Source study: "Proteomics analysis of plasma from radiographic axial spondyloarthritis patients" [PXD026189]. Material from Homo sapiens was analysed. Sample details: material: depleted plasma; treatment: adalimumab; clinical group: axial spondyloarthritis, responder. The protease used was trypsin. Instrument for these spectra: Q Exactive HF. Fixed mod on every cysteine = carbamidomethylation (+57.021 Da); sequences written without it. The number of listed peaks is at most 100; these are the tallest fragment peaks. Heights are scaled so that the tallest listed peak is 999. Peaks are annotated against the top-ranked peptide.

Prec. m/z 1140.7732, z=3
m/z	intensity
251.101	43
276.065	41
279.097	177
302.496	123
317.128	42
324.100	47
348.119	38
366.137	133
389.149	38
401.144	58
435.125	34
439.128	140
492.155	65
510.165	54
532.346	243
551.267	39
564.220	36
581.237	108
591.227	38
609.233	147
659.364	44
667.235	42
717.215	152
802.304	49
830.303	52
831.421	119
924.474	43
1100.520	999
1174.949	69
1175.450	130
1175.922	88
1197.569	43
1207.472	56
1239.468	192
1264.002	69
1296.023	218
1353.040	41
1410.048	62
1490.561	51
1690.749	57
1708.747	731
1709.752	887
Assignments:
mz,ion
532.346,y5
924.474,y8
1197.569,y11
1174.949,y19++
1239.468,y20++
1296.023,y21++
1410.048,y23++
279.097,b2
717.215,b5
830.303,b6
1490.561,b11
1207.472,y20-CH4SO++
1264.002,y21-CH4SO++
251.101,a2
802.304,a6
389.149,int. CDI
439.128,int. DYC
1175.450,y19++ M+1
Candidate sequences: {"YDYCDILECEEECM[Oxidation]HCSGENYDGKISK": "90%"}
PTMs: oxidation on M14 | Monoisotopic mass: 3419.3033 Da | Backbone bonds with an ion: 10 of 26 | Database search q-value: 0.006 | Measured neutral mass: 3419.298 Da